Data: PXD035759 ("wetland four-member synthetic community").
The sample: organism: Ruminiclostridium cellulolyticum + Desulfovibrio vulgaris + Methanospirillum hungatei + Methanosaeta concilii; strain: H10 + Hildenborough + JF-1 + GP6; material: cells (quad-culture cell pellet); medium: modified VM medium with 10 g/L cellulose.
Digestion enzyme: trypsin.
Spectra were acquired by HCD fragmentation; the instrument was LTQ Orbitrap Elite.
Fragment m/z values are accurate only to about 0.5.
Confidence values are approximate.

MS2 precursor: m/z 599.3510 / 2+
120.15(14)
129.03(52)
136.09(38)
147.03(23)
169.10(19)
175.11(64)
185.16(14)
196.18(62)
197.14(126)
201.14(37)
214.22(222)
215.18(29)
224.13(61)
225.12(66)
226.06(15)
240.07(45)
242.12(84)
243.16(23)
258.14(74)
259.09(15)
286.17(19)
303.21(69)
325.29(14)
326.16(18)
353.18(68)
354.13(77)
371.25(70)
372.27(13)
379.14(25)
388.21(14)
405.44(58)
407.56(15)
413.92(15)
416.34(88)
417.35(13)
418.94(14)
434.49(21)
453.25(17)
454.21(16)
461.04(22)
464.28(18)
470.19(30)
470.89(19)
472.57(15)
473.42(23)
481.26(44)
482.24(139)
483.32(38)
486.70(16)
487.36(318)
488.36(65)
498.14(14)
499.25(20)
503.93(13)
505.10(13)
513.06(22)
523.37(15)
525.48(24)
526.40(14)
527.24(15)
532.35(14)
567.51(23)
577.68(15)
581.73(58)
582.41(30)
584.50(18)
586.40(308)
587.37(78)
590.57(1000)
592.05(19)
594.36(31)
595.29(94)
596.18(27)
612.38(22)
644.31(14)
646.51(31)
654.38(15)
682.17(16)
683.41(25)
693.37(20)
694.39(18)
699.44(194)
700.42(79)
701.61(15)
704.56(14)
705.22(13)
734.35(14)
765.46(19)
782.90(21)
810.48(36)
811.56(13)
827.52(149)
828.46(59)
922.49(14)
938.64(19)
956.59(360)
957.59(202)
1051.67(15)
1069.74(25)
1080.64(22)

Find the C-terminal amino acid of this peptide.
Arginine, R.

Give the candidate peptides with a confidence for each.
QIEQLVALQR (0.99)

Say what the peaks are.
ion	m/z
precursor-H2O^2	590.57
y8	956.59
y4	487.36
y5	586.40
a2	214.22
y8 isotope	957.59
y6	699.44
y7	827.52
b4-NH3	482.24
b5-NH3	595.29
y3	416.34
b2	242.12
y6 isotope	700.42
y5 isotope	587.37
b3-NH3	354.13
b3	371.25
y2	303.21
b3-H2O	353.18
b2-NH3	225.12
y4 isotope	488.36
y1	175.11
b2-H2O	224.13
y7 isotope	828.46
b4-H2O	481.26
b4-NH3 isotope	483.32
y7-NH3	810.48
b5-H2O	594.36
b5-NH3 isotope	596.18
y9	1069.74
a6	683.41
b5	612.38
b6-H2O	693.37
y7-NH3 isotope	811.56
y3 isotope	417.35
b3 isotope	372.27

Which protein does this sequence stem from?
Uncharacterized protein (DVU_1455, Q72C29, Nitratidesulfovibrio vulgaris), residues 7 to 16.

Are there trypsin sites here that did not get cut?
None.